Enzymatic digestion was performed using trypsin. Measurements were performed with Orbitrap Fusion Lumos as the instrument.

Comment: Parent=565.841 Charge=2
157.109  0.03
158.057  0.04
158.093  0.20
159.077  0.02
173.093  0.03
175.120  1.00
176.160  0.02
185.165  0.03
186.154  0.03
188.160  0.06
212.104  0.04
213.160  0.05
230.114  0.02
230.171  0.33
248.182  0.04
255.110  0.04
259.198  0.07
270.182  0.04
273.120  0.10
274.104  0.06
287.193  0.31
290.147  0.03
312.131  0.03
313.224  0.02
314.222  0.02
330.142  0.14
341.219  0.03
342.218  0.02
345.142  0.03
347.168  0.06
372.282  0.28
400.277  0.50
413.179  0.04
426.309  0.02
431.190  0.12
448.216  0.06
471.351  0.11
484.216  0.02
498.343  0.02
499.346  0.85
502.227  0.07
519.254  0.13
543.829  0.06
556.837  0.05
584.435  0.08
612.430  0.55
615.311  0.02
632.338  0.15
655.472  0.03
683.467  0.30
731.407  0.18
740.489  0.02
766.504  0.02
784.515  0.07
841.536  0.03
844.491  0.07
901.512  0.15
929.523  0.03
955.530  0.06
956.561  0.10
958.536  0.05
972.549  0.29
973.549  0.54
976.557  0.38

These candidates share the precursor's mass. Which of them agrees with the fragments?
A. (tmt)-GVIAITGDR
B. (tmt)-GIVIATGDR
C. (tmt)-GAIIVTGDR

It is B, (tmt)-GIVIATGDR.

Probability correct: 0.99
Peak annotations: 157.109 is y1-H2O+, 158.093 is y1-NH3+, 159.077 is int. TG, 173.093 is int. AT, 175.120 is y1+, 185.165 is int. IV-CO, 212.104 is int. ATG-H2O, 213.160 is int. IV, 230.114 is int. ATG, 230.171 is intact tag, 259.198 is a1+, 273.120 is y2-NH3+, 274.104 is int. TGD, 287.193 is b1+, 290.147 is y2+, 330.142 is y3-NH3+, 345.142 is int. ATGD, 347.168 is y3+, 372.282 is a2+, 400.277 is b2+, 431.190 is y4-NH3+, 448.216 is y4+, 471.351 is a3+, 499.346 is b3+, 502.227 is y5-NH3+, 519.254 is y5+, 556.837 is prec-H2O++, 584.435 is a4+, 612.430 is b4+, 615.311 is y6-NH3+, 632.338 is y6+, 655.472 is a5+, 683.467 is b5+, 731.407 is y7+, 766.504 is b6-H2O+, 784.515 is b6+, 841.536 is b7+, 844.491 is y8+, 956.561 is b8+